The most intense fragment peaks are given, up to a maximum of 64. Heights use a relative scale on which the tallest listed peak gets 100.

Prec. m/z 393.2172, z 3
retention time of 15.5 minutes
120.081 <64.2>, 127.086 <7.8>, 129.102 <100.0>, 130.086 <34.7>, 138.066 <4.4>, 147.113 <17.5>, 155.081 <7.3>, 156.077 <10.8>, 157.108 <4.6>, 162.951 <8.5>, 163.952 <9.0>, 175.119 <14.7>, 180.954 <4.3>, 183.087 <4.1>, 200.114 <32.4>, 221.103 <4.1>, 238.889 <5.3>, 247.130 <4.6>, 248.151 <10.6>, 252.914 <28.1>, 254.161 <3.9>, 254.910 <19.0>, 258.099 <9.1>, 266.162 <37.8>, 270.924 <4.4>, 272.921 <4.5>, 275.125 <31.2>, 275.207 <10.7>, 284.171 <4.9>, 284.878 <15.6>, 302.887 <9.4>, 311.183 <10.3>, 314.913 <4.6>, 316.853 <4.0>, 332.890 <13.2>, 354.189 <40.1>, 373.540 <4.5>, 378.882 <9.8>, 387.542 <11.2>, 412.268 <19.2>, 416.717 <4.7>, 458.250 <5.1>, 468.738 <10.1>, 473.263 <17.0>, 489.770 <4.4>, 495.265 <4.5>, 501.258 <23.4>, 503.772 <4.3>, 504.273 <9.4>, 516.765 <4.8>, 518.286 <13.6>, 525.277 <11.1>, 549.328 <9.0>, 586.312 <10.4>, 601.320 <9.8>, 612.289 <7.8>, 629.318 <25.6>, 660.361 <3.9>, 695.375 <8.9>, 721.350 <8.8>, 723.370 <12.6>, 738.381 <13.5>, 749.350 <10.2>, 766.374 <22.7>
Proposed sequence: (carb)-RPGFQHHKK
How sure: 0.90
Elemental formula: C52H80N20O12
Calculated mass: 1176.6265 Da
Precursor mass error: +2.8 ppm
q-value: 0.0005
Precursor neutral mass: 1176.630 Da
Peak annotations: y1 147.113, y2 275.207, y3 412.268, y4 549.328, y8++ 489.770, b1 200.114, b3 354.189, b4 501.258, b5 629.318, b6 766.374, y1-H2O 129.102, y1-NH3 130.086, y5-NH3 660.361, b5-NH3 612.289, b6-NH3 749.350, a4 473.263, a5 601.320, a6 738.381, p-NH3+++ 387.542, imm(F) 120.081

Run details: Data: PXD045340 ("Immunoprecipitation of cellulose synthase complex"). The sample analysed here came from Arabidopsis thaliana. The peptides come from proteins digested with trypsin. MS instrument: Q Exactive | fragmentation: HCD.